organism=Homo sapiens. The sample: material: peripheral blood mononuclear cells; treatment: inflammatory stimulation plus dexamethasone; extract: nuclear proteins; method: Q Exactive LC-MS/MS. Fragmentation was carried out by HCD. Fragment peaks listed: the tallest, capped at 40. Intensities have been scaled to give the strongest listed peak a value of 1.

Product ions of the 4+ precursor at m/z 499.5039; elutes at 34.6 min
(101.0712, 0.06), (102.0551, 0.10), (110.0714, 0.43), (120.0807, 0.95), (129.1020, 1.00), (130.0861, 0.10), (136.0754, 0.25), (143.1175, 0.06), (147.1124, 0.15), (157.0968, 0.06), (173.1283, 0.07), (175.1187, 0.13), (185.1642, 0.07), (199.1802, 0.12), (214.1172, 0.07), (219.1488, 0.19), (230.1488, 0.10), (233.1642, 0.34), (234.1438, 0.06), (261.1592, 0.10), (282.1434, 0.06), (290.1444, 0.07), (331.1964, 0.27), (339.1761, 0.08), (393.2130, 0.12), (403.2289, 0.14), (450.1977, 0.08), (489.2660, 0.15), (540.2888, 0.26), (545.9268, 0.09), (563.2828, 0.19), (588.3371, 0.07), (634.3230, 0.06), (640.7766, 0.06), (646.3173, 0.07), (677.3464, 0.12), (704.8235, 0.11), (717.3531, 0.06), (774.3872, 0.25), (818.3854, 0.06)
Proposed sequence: LFVGGIKEDTEEHHLRD
Estimated probability: 0.50
Close rivals: IFVGGIKEDTEEHHLRD 0.50
Identified fragments under the best match:
290.14 → y2
403.23 → y3
540.29 → y4
677.35 → y5
339.18 → y5++
640.78 → y10++
704.82 → y11++
818.39 → y14++
545.93 → y14+++
261.16 → b2
233.16 → a2
129.10 → internal VG-CO
157.10 → internal VG
214.12 → internal VGG
102.06 → imm E
110.07 → imm H
120.08 → imm F